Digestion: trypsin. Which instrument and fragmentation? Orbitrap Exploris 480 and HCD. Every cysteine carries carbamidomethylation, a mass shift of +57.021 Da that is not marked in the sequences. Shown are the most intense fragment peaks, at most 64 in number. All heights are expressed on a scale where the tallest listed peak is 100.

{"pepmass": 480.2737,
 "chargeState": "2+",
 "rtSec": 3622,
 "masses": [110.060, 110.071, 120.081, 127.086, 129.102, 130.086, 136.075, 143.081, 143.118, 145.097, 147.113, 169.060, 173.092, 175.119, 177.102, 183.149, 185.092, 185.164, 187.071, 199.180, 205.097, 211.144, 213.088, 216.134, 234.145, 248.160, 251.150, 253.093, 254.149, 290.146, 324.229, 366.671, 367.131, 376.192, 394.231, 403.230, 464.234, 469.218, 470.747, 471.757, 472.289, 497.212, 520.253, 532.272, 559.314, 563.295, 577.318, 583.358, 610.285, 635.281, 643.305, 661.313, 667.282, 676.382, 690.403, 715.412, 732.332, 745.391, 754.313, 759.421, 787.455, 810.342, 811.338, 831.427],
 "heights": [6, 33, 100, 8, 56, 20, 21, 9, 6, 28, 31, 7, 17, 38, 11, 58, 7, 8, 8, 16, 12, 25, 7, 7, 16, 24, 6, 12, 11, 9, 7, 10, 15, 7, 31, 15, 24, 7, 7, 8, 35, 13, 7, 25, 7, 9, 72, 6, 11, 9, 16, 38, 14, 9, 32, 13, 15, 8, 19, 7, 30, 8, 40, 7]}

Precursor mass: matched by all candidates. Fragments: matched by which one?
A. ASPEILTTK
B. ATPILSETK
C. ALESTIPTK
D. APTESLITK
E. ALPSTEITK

B, i.e. ATPILSETK. Matched ions (b and y): 2 for A, 8 for B, 2 for C, 3 for D and 2 for E.

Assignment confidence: very high, 99%
Explained peaks: 129.102 = y1-H2O; 130.086 = y1-NH3; 145.097 = a2; 147.113 = y1; 173.092 = b2; 248.160 = y2; 324.229 = int PIL; 394.231 = y7(2+); 464.234 = y4; 471.757 = precursor-NH3(2+); 577.318 = y5; 690.403 = y6; 787.455 = y7